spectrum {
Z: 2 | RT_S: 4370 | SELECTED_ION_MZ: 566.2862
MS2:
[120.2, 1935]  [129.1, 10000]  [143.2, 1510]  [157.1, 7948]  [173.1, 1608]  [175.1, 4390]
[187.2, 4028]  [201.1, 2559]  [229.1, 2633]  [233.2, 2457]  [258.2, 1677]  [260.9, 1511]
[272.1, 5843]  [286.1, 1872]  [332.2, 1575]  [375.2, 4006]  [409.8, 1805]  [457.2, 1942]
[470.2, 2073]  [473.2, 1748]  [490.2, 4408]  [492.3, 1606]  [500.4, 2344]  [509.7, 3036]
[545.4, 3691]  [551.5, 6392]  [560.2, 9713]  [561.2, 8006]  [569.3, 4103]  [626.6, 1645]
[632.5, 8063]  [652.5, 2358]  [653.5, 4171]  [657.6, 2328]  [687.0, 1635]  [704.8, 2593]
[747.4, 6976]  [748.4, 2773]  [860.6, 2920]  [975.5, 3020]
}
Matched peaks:
175.1  y1
375.2  y3
490.2  y4
632.5  y6
747.4  y7
860.6  y8
975.5  y9
157.1  b1
272.1  b2
500.4  b4
473.2  y4-NH3
129.1  a1
748.4  y7 M+1
Peptide call: [Carbamyl]-LDLDAADTVR
Estimated confidence: 90%
Elemental formula: C46H78N14O19; Calculated mass: 1130.5568 Da; Precursor mass error: +1.0 ppm; Matched intensity: 44%; Cleavages seen: 7 of 9; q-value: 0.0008; From protein: DNA-directed RNA polymerase subunit beta (rpoB, A9W8N8); Taxon: Methylorubrum extorquens; Measured neutral mass: 1130.558 Da; Order not shown by the fragments: T8-V9

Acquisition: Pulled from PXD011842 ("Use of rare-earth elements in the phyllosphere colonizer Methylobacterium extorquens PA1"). In terms of species, the sample is from Methylorubrum extorquens PA1. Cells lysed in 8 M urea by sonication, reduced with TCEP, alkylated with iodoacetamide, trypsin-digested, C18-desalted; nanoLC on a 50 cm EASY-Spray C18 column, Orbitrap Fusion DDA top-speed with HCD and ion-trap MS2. Conditions of this sample: strain: PA1; material: bacterial cells. The peptides come from proteins digested with trypsin. Peptides were fragmented with HCD and the spectra were recorded on Orbitrap Fusion. Expect fragment mass errors of up to 0.5 m/z.